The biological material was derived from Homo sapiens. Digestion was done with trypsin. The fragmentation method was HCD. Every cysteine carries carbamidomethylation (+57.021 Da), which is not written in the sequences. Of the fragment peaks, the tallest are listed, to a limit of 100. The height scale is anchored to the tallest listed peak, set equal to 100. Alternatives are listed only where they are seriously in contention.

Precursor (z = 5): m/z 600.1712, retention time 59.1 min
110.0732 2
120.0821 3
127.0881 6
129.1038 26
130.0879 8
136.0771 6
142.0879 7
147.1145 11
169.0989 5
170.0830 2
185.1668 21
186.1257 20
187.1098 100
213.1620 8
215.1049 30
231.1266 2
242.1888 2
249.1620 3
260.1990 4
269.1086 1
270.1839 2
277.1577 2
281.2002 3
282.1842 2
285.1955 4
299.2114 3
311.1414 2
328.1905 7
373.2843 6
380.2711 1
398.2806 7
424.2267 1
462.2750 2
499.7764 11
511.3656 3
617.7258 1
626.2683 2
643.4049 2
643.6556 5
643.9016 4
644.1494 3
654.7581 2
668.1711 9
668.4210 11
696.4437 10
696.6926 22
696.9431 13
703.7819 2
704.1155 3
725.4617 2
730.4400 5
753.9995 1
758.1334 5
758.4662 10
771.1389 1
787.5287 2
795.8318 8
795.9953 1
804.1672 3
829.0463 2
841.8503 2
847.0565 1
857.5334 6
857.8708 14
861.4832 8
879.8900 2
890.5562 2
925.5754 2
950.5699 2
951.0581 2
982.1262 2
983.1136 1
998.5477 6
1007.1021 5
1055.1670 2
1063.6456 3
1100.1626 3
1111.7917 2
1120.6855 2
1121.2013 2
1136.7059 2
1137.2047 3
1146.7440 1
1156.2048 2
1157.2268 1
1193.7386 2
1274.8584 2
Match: DVIVGKIYFLLVRIKIKHMEIDIIK - 99%
Modifications: none | Calculated monoisotopic mass: 2995.8024 Da | Cleavages seen: 13 of 24 | Protein: Vacuolar protein sorting-associated protein 26B (VPS26B, Q4G0F5) | Protein positions: 187-211 | Protein's organism: Homo sapiens | Precursor neutral mass: 2995.820 Da
Fragment matches: {"110.0732": "H immonium", "120.0821": "F immonium", "129.1038": "y_1-18", "130.0879": "y_1-17", "136.0771": "Y immonium", "147.1145": "y_1", "185.1668": "VI-28 internal", "186.1257": "GK internal", "187.1098": "a_2", "213.1620": "VI internal", "215.1049": "b_2", "242.1888": "y_2-18", "249.1620": "IY-28 internal", "260.1990": "y_2", "269.1086": "HM internal", "270.1839": "IVG internal", "277.1577": "IY internal", "285.1955": "VGK internal", "299.2114": "GKI internal", "311.1414": "YF internal", "328.1905": "b_3", "373.2843": "y_3", "398.2806": "IVGK internal", "424.2267": "IYF internal", "462.2750": "GKIY internal", "499.7764": "y_8^2", "654.7581": "y_16^3", "703.7819": "y_17^3", "704.1155": "y_17^3 iso1", "725.4617": "b_7", "730.4400": "y_6", "758.1334": "y_18^3", "758.4662": "y_18^3 iso1", "795.8318": "y_19^3", "857.5334": "y_21^3", "857.8708": "y_21^3 iso1", "861.4832": "y_7", "890.5562": "y_22^3", "998.5477": "y_8", "1055.1670": "y_17^2", "1136.7059": "y_18^2", "1137.2047": "y_18^2 iso1"}